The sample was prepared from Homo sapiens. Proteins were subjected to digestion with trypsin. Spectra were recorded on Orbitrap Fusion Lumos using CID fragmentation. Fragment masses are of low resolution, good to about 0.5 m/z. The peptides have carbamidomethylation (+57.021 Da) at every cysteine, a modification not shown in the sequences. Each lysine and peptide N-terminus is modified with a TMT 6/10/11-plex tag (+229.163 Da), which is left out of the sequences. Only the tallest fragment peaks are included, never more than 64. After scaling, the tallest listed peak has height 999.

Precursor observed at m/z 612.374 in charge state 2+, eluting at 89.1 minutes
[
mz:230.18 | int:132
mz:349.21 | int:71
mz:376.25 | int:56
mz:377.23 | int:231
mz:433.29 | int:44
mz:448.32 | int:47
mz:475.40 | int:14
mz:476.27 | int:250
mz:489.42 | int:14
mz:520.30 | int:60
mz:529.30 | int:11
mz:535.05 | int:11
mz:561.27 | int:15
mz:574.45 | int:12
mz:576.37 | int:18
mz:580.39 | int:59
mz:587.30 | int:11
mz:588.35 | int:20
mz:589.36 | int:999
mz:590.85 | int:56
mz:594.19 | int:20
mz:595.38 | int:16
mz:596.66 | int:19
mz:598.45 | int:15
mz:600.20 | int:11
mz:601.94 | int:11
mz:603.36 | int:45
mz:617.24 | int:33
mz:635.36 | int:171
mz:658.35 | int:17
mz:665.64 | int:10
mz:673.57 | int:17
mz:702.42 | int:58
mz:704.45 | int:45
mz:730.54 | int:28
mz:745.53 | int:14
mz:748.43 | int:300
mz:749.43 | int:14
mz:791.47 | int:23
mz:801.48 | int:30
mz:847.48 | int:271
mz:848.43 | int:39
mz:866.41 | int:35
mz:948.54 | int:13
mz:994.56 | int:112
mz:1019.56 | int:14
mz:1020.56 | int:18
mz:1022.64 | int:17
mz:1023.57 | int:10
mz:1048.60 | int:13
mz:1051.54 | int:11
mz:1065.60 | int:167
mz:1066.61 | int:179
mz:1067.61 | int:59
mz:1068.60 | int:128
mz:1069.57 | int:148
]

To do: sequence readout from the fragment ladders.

The precursor ion (m/z 612.374, charge 2+) has a neutral mass of 1222.733 Da.

y ladder as read from the C-terminus, with water plus a proton (19.018) as the base:
y1 376.25: +357.23 = K(+229.16)
y2 433.29: +57.04 = G
y3 520.30: +87.01 = S
y4 635.36: +115.06 = D
y5 748.43: +113.07 = L/I
y6 847.48: +99.05 = V
MH+ - last y ion: 376.26 = F with the terminal +229.16

Take a proton (1.007) as the start and read the b series from the N-terminus:
b1 377.23: +376.22 = F with the terminal +229.16
b2 476.27: +99.04 = V
b3 589.36: +113.09 = L/I
b4 704.45: +115.09 = D
b5 791.47: +87.02 = S
b6 848.43: +56.96 = G
Mass difference, last b ion to MH+ minus H2O: 357.30 = K(+229.16)

matched_peptide = FVIDSGK; calculated_mass = 1222.733 Da. Telling L from I takes more than these masses.

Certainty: 99%
Peak labels: y1+ 376.25, y2+ 433.29, y3+ 520.30, y4+ 635.36, y5+ 748.43, y6+ 847.48, b1+ 377.23, b2+ 476.27, b3+ 589.36, b4+ 704.45, b5+ 791.47, b6+ 848.43, y4-H2O+ 617.24, y5-H2O+ 730.54, a1+ 349.21, a2+ 448.32, parent-H2O++ 603.36, y5+ isotope 749.43